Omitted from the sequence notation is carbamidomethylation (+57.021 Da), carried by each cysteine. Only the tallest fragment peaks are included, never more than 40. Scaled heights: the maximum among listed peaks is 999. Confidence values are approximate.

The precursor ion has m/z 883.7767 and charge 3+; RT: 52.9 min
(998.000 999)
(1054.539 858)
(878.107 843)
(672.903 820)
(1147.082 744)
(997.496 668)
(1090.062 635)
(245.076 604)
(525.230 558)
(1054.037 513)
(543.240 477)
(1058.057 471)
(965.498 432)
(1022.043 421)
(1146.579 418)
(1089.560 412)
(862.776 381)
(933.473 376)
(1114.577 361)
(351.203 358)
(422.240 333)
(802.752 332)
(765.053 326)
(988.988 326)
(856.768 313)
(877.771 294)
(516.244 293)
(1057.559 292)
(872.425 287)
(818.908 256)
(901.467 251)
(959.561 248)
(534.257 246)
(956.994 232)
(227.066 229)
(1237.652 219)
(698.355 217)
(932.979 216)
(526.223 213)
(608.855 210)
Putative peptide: EDINAIEM[+15.9949]EEDKRDLISREISK, probability 90%
Modifications: oxidation on M8; Elemental formula: C109H185N31O43S; Calculated mass: 2648.2963 Da; Error: +4.5 ppm; Explained intensity: 75%; Backbone bonds with an ion: 8 of 21; Taxon: Homo sapiens; Neutral mass: 2648.308 Da; Residues whose order the peaks leave open: E1-D2, M8-D11, R13-K22
Matched peaks: b2-H2O (227.066), b2 (245.076), y6-H2O++ (351.203), b5-H2O (525.230), b5 (543.240), y10++ (608.855), y11++ (672.903), prec-H2O+++ (877.771), prec-NH3+++ (878.107), y15++ (932.979), y15++ iso1 (933.473), y16-CH4SO++ (965.498), y16-NH3++ (988.988), y16++ (997.496), y16++ iso1 (998.000), y17-CH4SO++ (1022.043), y17++ (1054.037), y17++ iso1 (1054.539), y18-CH4SO++ (1057.559), y18-CH4SO++ iso1 (1058.057), y18++ (1089.560), y18++ iso1 (1090.062), y19-CH4SO++ (1114.577), y19++ (1146.579), y19++ iso1 (1147.082)

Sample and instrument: Organism(s): Homo sapiens. Cleaved with trypsin. How were the ions fragmented? By HCD.